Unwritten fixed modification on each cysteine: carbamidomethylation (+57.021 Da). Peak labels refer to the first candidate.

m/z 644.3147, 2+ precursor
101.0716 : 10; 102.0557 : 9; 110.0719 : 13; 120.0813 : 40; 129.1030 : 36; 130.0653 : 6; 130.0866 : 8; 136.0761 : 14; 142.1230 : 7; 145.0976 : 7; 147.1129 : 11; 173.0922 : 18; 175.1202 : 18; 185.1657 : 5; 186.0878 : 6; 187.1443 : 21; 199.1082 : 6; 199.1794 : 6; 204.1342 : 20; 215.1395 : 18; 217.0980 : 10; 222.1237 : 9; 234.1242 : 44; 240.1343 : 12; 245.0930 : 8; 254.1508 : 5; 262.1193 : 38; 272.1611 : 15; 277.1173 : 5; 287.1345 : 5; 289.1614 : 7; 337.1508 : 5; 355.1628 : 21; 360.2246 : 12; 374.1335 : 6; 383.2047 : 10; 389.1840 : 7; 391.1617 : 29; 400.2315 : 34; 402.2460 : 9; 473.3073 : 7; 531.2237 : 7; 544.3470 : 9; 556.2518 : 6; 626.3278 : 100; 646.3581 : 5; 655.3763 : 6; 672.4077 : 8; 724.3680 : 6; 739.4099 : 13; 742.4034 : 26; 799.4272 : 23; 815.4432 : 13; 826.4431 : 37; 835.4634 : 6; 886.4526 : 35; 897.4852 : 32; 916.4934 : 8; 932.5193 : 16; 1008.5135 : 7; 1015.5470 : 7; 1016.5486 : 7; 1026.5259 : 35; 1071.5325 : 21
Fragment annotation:
ion	m/z
y1 +R	175.12
y3 +PQ	400.23
y5 +PE	626.33
y6 +I	739.41
y7 +S	826.44
y8 +A	897.49
y9 +E	1026.53
b2 +NF	262.12
b3 +E	391.16
y3-NH3	383.20
y9-H2O	1008.51
b2-NH3	245.09
b3-NH3	374.13
b5-H2O	531.22
a2	234.12
internal ASI-H2O	254.15
internal ASI	272.16
internal FE	277.12
internal EPQ-H2O	337.15
internal EPQ	355.16
imm Q	101.07
imm E	102.06
imm F	120.08
Proposed peptide: NFEASIPEPQR
Match confidence: 90%
Mods: none
Calculated mass: 1286.6255 Da
Precursor error: -8.3 ppm
Bonds covered: 7 of 10
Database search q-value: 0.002
From protein: Alpha-1,4 glucan phosphorylase (FUG_LOCUS187870, A0A4E9E8P4)
Protein positions: 52-62
Residues whose order the peaks leave open: N1-F2, P7-E8, P9-Q10

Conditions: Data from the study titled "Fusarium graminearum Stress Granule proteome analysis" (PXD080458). Sample source (organism): Fusarium graminearum. Sample conditions: extract: stress granule-enriched fraction. enzyme=trypsin. MS instrument: Q Exactive.